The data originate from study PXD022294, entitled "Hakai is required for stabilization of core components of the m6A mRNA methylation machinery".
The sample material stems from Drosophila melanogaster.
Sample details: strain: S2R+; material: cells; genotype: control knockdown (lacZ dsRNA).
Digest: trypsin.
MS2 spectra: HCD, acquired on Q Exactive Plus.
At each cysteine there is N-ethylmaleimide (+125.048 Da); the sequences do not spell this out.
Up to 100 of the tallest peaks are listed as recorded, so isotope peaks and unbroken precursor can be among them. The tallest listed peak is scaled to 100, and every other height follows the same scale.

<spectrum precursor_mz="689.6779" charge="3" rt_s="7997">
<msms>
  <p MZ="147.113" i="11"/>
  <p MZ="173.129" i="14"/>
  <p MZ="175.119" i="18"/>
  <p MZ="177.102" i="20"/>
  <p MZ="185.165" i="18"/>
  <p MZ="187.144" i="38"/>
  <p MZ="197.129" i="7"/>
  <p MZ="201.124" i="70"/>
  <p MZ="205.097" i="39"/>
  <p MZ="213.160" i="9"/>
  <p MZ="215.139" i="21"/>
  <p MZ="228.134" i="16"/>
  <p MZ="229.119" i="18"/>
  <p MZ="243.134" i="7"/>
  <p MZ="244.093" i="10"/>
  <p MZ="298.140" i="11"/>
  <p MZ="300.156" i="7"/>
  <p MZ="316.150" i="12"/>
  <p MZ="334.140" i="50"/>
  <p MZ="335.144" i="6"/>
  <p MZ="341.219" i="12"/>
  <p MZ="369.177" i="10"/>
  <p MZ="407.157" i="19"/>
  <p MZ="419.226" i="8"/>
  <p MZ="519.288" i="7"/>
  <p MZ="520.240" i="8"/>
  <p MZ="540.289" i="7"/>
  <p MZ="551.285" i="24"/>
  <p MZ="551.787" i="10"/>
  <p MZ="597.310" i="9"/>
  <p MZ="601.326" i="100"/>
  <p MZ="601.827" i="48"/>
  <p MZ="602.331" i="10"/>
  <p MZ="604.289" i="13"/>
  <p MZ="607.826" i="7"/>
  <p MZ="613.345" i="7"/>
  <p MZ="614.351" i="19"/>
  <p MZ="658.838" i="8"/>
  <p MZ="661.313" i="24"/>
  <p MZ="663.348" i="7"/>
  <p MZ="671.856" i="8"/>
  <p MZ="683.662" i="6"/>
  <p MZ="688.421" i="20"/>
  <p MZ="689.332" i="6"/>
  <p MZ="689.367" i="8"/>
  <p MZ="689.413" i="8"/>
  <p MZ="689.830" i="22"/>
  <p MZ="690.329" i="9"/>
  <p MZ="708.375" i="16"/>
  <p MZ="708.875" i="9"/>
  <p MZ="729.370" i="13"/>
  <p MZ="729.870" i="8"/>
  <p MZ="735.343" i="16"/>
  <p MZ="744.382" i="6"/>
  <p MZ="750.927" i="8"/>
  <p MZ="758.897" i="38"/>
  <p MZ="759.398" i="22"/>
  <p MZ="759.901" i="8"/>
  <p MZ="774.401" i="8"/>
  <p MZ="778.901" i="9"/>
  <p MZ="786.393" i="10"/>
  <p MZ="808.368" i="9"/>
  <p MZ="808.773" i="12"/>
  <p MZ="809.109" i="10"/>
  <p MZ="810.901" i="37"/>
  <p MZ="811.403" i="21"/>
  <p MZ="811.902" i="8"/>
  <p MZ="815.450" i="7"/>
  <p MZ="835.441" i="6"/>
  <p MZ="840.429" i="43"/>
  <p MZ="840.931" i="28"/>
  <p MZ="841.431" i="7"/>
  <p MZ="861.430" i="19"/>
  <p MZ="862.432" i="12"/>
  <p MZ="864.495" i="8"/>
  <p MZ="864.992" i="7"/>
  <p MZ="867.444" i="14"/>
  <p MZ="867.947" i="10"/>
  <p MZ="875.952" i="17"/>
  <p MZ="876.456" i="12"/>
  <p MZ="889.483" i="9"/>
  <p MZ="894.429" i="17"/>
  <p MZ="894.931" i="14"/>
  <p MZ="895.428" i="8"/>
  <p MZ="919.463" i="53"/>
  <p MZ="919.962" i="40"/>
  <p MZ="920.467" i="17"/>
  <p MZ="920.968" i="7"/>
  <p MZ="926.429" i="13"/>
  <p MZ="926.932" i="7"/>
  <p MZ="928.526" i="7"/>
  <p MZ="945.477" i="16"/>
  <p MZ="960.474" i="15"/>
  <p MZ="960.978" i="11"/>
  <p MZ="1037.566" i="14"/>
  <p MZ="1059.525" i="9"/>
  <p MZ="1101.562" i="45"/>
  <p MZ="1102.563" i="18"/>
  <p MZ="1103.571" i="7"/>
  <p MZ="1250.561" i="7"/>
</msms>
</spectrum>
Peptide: FGEIYDQLPDM[Oxidation]KPEQLK - 99%
PTMs: oxidation on M11
Formula: C93H143N21O30S
Share of listed intensity explained: 30%
Backbone bonds with an ion: 11 of 16
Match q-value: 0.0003
Protein: Activated Cdc42 kinase-like (Ack-like, Q9I7F7)
Protein's organism: Drosophila melanogaster
Neutral mass: 2066.012 Da
Assigned peaks: 147.113 y1, 177.102 a2, 205.097 b2, 300.156 GEI internal, 334.140 b3, 335.144 b3 M+1, 407.157 YDQ internal, 519.288 y9-CH4SO^2+, 520.240 IYDQ internal, 551.285 y9^2+, 551.787 y9^2+ M+1, 607.826 y10^2+, 614.351 y5, 663.348 y11-NH3^2+, 671.856 y11^2+, 729.370 y12^2+, 729.870 y12^2+ M+1, 778.901 y13-CH4SO^2+, 810.901 y13^2+, 811.403 y13^2+ M+1, 811.902 y13^2+ M+2, 835.441 y14-CH4SO^2+, 867.444 y14^2+, 867.947 y14^2+ M+1, 889.483 y7, 960.474 y16^2+, 960.978 y16^2+ M+1, 1037.566 y9-CH4SO, 1101.562 y9, 1102.563 y9 M+1, 1103.571 y9 M+2